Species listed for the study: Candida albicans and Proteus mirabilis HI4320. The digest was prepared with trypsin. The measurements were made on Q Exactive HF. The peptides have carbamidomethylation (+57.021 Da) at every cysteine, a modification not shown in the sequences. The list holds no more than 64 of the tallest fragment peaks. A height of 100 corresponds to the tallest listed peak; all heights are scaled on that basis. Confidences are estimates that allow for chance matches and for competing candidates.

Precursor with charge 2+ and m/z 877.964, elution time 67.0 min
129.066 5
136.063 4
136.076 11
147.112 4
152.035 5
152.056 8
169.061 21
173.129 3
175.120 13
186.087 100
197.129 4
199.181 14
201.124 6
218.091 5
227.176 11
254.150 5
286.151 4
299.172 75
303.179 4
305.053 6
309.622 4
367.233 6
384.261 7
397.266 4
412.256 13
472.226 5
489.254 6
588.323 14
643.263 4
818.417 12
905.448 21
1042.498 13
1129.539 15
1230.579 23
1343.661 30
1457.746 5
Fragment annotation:
169.061 b2-NH3
175.120 y1
186.087 b2
199.181 internal LI-CO
227.176 internal LI
286.151 y2-NH3
299.172 b3
303.179 y2
384.261 a4
412.256 b4
472.226 y3-NH3
489.254 y3
588.323 y4
818.417 y6
905.448 y7
1042.498 y8
1129.539 y9
1230.579 y10
1343.661 y11
Top candidate: GQLILTSHSTEVWQR (99%)
Molecular formula: C77H123N23O24
Monoisotopic mass: 1753.9111 Da
Share of listed intensity explained: 82%
Backbone bonds with an ion: 12 of 14
Neutral mass: 1753.913 Da
Stretches of unproven order: G1-Q2, T10-E11